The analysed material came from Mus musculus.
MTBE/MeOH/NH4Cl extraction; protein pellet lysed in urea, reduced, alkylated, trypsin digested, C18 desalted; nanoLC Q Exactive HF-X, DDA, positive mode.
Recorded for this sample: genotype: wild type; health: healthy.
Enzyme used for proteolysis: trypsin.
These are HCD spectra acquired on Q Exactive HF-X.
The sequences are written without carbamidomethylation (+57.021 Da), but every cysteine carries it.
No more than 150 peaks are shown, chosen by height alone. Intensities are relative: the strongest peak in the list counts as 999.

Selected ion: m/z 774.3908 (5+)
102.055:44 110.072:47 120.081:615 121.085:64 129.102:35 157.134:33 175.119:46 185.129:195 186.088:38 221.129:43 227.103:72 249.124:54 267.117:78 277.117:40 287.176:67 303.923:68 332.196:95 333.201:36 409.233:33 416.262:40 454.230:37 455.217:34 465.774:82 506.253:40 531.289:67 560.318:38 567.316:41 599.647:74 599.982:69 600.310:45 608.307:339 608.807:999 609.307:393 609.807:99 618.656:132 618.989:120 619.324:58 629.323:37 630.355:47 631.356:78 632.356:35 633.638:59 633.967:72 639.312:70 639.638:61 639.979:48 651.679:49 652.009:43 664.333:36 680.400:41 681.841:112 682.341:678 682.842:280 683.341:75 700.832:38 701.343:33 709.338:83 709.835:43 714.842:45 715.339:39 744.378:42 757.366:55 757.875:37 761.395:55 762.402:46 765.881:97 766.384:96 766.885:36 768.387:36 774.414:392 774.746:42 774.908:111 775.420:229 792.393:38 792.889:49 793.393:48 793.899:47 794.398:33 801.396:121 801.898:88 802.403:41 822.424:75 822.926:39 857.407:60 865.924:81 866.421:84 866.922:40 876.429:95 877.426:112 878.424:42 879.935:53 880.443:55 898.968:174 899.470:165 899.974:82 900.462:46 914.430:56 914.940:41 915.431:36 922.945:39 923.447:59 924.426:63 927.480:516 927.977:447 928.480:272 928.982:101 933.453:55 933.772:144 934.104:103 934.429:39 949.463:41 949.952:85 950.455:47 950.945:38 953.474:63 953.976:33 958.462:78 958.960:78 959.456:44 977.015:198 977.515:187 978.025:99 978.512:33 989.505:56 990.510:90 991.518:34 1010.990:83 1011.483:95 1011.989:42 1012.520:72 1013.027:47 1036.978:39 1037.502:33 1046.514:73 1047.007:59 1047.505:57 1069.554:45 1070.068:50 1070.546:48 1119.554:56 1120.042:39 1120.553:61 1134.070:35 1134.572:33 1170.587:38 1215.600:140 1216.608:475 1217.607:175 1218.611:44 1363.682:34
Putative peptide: QGFKDNLHAVFCLAENAVGPNATRPDDIHLLYSGK (confidence 0.90)
Formula: C171H263N49O52S
Theoretical neutral mass: 3866.9162 Da
Protein: Probable aminopeptidase NPEPL1 (Npepl1, Q6NSR8)
Neutral mass: 3866.918 Da
Order not shown by the fragments: Q1-G2, F3-A9, V10-F11, P20-D27, Y32-K35
Explained peaks:
102.055: immonium E
110.072: immonium H
120.081: immonium F
121.085: immonium F isotope
129.102: y1-H2O
186.088: b2
409.233: y7++
454.230: y4
465.774: y8++
506.253: b9++
567.316: y5
599.647: y16+++
599.982: y16+++ isotope
600.310: y16+++ 2nd isotope
618.656: y17+++
618.989: y17+++ isotope
619.324: y17+++ 2nd isotope
629.323: b11++
639.312: b17+++
651.679: y18+++
652.009: y18+++ isotope
680.400: y6
700.832: b12-NH3++
709.338: b12++
709.835: b12++ isotope
757.366: b13-NH3++
765.881: b13++
766.384: b13++ isotope
766.885: b13++ 2nd isotope
792.393: b14-H2O++
792.889: b14-NH3++
793.393: b14-NH3++ isotope
793.899: b14-NH3++ 2nd isotope
794.398: b14-NH3++ 3rd isotope
801.396: b14++
801.898: b14++ isotope
802.403: b14++ 2nd isotope
857.407: b15-NH3++
865.924: b15++
866.421: b15++ isotope
866.922: b15++ 2nd isotope
898.968: y16++
899.470: y16++ isotope
899.974: y16++ 2nd isotope
914.430: b16-NH3++
914.940: b16-NH3++ isotope
922.945: b16++
923.447: b8-NH3
927.480: y17++
927.977: y17++ isotope
928.480: y17++ 2nd isotope
928.982: y17++ 3rd isotope
949.463: b17-H2O++
949.952: b17-NH3++
950.455: b17-NH3++ isotope
958.462: b17++
958.960: b17++ isotope
959.456: b17++ 2nd isotope
977.015: y18++
977.515: y18++ isotope
978.025: y18++ 2nd isotope
1069.554: y20++
1134.070: y21++
1134.572: y21++ isotope
Another precursor seems to contribute: LAFPELDMVDLQR/2 at m/z 773.90, with y1 175.119, b2 185.129, b3 332.196, y3 416.262, y4 531.289, y5 630.355, y6 761.395, y7 876.429, y8 989.505, y10 1215.600